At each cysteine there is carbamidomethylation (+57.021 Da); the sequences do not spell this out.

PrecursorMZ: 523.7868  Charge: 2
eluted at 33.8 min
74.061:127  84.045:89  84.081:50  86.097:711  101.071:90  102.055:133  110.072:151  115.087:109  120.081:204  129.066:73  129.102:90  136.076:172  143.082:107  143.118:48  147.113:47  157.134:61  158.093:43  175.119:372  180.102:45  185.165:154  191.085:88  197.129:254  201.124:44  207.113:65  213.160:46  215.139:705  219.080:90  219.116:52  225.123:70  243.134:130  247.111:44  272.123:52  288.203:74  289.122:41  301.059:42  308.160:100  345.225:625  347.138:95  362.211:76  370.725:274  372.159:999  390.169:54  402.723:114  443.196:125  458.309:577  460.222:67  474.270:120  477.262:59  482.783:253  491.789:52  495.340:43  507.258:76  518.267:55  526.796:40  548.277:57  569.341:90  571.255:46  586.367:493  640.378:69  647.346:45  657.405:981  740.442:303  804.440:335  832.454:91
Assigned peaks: {"175.119": "y1 +R", "288.203": "y2 +I", "345.225": "y3 +G", "458.309": "y4 +L", "586.367": "y5 +Q", "657.405": "y6 +A", "804.440": "y7 +M[Oxidation]", "402.723": "y7++", "243.134": "b2 +EI", "390.169": "b3 +M[Oxidation]", "158.093": "y1-NH3", "569.341": "y5-NH3", "640.378": "y6-NH3", "740.442": "y7-CH4SO", "370.725": "y7-CH4SO++", "225.123": "b2-H2O", "372.159": "b3-H2O", "443.196": "b4-H2O", "571.255": "b5-H2O", "102.055": "a1", "215.139": "a2", "491.789": "parent-CH4SO++", "191.085": "M[Oxidation]A-CO internal", "219.080": "M[Oxidation]A internal", "347.138": "M[Oxidation]AQ internal", "460.222": "IM[Oxidation]AQ internal", "84.045": "imm. E-H2O", "86.097": "imm. L/I", "101.071": "imm. Q"}
Shortlist:
  EIM[Oxidation]AQLGIR (high, 99%)
Monoisotopic mass: 1045.5590 Da | Error: +0.0 ppm | Backbone bonds with an ion: 7 of 8 | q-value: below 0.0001 | From protein: Glutamate synthase [NADPH] large chain (gltB1, Q0K672) | Residues: 1237-1245 | Taxon: Cupriavidus necator | Observed mass: 1045.559 Da | Order not fixed by the main ion series: E1-I2

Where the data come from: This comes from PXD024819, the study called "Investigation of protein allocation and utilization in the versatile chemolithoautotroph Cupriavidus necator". The biological source of the sample is Cupriavidus necator H16. Sample conditions: strain: H16 (DSM 428); genome: GCA_000009285.2; material: whole cells; setting: chemostat steady state; medium: minimal medium, ammonium limitation (fructose carbon source); dilution rate: 0.20 per hour. The protease here was trypsin. Instrument used: Q Exactive HF. Fragmentation used: HCD.